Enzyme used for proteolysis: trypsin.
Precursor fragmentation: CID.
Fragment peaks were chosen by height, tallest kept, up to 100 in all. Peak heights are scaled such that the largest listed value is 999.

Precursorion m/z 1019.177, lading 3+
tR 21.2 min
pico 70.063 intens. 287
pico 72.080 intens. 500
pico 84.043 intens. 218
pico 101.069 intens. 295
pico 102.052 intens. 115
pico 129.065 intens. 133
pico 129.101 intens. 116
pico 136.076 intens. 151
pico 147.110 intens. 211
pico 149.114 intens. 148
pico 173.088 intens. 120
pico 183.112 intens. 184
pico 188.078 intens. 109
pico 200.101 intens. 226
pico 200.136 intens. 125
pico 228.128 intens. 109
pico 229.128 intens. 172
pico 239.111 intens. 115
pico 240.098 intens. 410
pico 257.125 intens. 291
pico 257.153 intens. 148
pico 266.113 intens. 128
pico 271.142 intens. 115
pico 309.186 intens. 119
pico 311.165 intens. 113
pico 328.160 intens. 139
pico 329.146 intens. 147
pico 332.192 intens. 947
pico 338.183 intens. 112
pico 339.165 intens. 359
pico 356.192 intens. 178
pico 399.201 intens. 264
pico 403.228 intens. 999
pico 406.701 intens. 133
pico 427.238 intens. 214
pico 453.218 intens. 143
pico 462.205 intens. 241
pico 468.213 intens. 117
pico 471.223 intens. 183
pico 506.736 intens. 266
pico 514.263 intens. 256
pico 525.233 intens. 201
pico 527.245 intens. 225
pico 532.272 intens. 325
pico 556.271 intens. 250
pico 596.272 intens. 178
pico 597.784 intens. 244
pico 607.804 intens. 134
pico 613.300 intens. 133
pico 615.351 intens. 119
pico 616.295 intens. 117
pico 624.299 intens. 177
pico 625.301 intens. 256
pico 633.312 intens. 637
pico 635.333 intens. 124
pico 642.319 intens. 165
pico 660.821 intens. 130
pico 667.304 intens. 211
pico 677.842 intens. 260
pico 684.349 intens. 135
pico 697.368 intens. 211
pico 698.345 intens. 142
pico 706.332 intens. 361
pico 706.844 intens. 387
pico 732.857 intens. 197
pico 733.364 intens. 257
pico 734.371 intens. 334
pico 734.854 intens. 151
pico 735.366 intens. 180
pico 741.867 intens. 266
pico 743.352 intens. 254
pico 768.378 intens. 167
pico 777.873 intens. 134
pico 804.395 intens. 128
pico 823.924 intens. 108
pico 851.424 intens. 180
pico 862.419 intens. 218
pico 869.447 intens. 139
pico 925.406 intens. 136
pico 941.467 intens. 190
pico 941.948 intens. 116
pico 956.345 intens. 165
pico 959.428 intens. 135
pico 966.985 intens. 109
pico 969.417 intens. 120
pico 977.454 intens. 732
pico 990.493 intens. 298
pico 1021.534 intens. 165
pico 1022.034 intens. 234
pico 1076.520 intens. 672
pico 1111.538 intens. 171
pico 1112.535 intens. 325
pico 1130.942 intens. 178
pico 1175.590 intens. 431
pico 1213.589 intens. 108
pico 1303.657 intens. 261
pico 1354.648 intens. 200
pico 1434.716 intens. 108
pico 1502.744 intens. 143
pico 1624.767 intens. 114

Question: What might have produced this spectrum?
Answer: {"QQVEGAAQEAVTAAGAAAQQVVDQTTEAGQK": "almost certain"}

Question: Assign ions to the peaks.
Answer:
y4: 403.228
y3: 332.192
y9: 977.454
y10: 1076.520
y6: 633.312
Imm-V: 72.080
y11: 1175.590
b2-17: 240.098
b3-17: 339.165
y7: 734.371
y5: 532.272
a1: 101.069
b2: 257.125
int(AAQQ): 399.201
y12: 1303.657
y5-18: 514.263
y14-17^2+: 743.352
int(AQ): 200.101
y8: 862.419
b7-17: 667.304
y1: 147.110
b5-17: 525.233
b14: 1354.648
y17^2+: 851.424
b3: 356.192
b6-17: 596.272
a2: 229.128
b11: 1111.538
int(AQE): 329.146
y14: 1502.744
int(AQQ): 328.160
y9-18: 959.428
int(GA): 129.065
b6: 613.300
b4-17: 468.213
y6-17: 616.295
y1-18: 129.101
int(AAQ): 271.142
b2-18: 239.111
b18: 1624.767
b3-18: 338.183
y25-17^2+: 1213.589

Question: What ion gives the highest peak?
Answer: Ion: y4. m/z: 403.228. Corresponds to the last 4 residues (AGQK), charge 1+.

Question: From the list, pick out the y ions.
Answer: y1, y3, y4, y5, y6, y7, y8, y9, y10, y11, y12, y14 and y17.

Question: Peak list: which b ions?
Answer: b2, b3, b6, b11, b14 and b18.